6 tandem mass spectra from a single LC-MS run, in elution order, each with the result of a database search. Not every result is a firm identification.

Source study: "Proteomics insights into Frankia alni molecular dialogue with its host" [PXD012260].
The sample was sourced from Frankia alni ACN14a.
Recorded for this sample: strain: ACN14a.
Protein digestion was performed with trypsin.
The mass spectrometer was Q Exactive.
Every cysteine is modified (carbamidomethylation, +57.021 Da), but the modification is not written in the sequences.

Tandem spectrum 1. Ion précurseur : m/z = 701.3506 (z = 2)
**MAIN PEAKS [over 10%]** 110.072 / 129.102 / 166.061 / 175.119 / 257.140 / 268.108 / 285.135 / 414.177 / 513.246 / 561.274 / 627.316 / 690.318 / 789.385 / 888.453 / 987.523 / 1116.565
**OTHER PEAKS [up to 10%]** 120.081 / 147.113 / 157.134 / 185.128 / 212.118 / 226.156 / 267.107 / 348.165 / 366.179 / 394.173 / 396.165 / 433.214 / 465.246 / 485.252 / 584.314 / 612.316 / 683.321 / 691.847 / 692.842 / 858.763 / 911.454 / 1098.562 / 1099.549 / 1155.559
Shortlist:
- FHEVVVEQSGNR isolated at M+1 (near certain, 99%)
Molecular formula: C60H93N19O20
Cleavages seen: 9 of 11
Protein match: Transcriptional regulator (GntR-family) (FRAAL4852, Q0RG96)
Observed mass: 1400.687 Da (M+1 peak)
Fragment ions:
110.072	imm. H
120.081	imm. F
175.119	y1
257.140	a2
267.107	int HE
285.135	b2
348.165	int HEV-H2O
366.179	int HEV
396.165	b3-H2O
414.177	b3
433.214	y4
465.246	int HEVV
485.252	a4
513.246	b4
561.274	y5
612.316	b5
627.316	y11^2
690.318	y6
691.847	parent-H2O^2
789.385	y7
888.453	y8
987.523	y9
1098.562	y10-H2O
1116.565	y10

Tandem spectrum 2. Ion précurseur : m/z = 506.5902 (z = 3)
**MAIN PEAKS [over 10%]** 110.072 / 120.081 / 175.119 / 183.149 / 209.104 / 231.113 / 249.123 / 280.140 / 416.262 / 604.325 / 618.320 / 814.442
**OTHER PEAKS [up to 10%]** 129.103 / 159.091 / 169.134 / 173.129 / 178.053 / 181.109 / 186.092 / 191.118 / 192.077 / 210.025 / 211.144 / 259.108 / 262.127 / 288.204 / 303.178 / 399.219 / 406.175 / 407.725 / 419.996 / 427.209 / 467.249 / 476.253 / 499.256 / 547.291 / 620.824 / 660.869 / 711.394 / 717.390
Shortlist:
- EFFAAHPVSDLAGR isolated at M+1 (near certain, 99%)
Molecular formula: C69H101N19O20
Cleavages seen: 9 of 13
Protein match: Formate dehydrogenase (C-terminal) (FRAAL2445, Q0RN02)
Observed mass: 1516.749 Da (M+1 peak)
Fragment ions:
110.072	imm. H
120.081	imm. F
175.119	y1
181.109	int AH-CO
209.104	int AH
249.123	a2
259.108	b2-H2O
280.140	int AAH
303.178	y3
406.175	b3-H2O
407.725	y8^2
416.262	y4
427.209	int FAAH
467.249	y9-H2O^2
476.253	y9^2
547.291	y11^2
618.320	y6
620.824	y12^2
717.390	y7
814.442	y8

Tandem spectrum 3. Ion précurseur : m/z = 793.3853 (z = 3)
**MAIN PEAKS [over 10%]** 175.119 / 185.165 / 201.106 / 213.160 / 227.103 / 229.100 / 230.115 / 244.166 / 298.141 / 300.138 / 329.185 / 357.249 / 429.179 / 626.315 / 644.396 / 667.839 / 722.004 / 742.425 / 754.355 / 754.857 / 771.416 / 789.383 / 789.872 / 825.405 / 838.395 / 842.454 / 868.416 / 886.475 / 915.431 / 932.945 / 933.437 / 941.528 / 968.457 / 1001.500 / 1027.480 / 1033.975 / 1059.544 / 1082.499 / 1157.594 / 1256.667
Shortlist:
- VLPMAESAAGDFQYHDRMPLK isolated at M+2 (near certain, 99%)
Molecular formula: C105H162N28O31S2
Cleavages seen: 10 of 20
Protein match: 2,3,4,5-tetrahydropyridine-2-carboxylate N-succinyltransferase (dapD, Q0RCS7)
Observed mass: 2377.134 Da (M+2 peak)
Fragment ions:
185.165	a2
213.160	b2
230.115	int SAA
300.138	int PMA
357.249	y3
429.179	int PMAE
644.396	y5
667.839	y10^2
722.004	y19^3
789.383	y13^2
868.416	y15^2
932.945	y16^2
968.457	y17^2
1033.975	y18^2
1059.544	y8
1082.499	y19^2

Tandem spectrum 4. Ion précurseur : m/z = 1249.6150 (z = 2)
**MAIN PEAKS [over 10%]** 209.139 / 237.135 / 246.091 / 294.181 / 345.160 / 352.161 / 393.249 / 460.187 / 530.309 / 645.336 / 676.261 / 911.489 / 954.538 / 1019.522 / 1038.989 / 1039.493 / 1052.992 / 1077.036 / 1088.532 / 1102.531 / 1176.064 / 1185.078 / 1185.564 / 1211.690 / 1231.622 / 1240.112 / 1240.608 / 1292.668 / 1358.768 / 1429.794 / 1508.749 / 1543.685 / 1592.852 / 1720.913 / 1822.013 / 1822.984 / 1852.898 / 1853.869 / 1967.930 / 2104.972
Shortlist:
- MNVDTDTQYAFTRPIVDHVFK isolated at M+1 (near certain, 99%)
Molecular formula: C112H169N29O34S
Cleavages seen: 15 of 20
Protein match: Fructose-bisphosphate aldolase (fbaA, Q0RBA8)
Observed mass: 2497.215 Da (M+1 peak)
Fragment ions:
209.139	int HV-CO
237.135	int HV
246.091	b2
294.181	y2
345.160	b3
352.161	int VDH
393.249	y3
460.187	b4
530.309	y4
645.336	y5
676.261	b6
911.489	y15^2
954.538	y8
1019.522	y17^2
1052.992	b18^2
1077.036	y18^2
1102.531	b19^2
1176.064	b20^2
1211.690	y10
1240.112	parent-H2O^2
1240.608	parent-NH3^2
1358.768	y11
1429.794	y12
1543.685	b13
1592.852	y13
1720.913	y14
1852.898	b16
1967.930	b17
2104.972	b18

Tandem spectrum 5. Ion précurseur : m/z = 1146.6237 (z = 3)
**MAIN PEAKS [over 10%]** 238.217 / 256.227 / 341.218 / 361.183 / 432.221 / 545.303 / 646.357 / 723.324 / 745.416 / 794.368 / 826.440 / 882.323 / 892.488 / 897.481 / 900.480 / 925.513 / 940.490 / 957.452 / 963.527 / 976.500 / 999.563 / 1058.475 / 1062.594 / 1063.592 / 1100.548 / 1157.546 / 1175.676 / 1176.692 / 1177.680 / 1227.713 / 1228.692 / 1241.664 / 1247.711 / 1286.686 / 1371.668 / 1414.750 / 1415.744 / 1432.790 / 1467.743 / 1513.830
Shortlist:
- KVGQQVEGVPVFGSVADAIEQAGANVSVIFVPPK isolated at M+1 (long shot, 35%)
Observed mass: 3436.849 Da (M+1 peak)
Fragment ions:
341.218	y3
826.440	b8
925.513	b9
963.527	y19^2
1227.713	y12

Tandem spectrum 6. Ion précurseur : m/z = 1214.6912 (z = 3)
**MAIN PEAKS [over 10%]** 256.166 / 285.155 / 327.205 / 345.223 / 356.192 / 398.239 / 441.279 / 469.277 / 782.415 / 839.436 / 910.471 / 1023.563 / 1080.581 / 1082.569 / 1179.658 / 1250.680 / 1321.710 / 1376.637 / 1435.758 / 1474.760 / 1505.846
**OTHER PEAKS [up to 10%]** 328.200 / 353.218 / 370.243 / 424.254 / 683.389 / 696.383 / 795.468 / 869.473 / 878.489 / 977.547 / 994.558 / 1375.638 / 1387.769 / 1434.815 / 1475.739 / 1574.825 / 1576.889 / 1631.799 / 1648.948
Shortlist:
- AAIAAAPTVEVAVVTVLTSLDAAALAAVGLAGPPQDAVR isolated at M+2 (very likely, 90%)
Molecular formula: C162H275N43O51
Cleavages seen: 17 of 38
Protein match: Orotidine 5'-phosphate decarboxylase (pyrF, Q0RF82)
Observed mass: 3641.052 Da (M+2 peak)
Fragment ions:
256.166	b3
327.205	b4
328.200	y3-NH3
345.223	y3
370.243	a5
398.239	b5
469.277	b6
782.415	y7
839.436	y8
910.471	y9
994.558	b11
1023.563	y10
1080.581	y11
1179.658	y12
1250.680	y13
1321.710	y14
1434.815	y15
1505.846	y16
1576.889	y17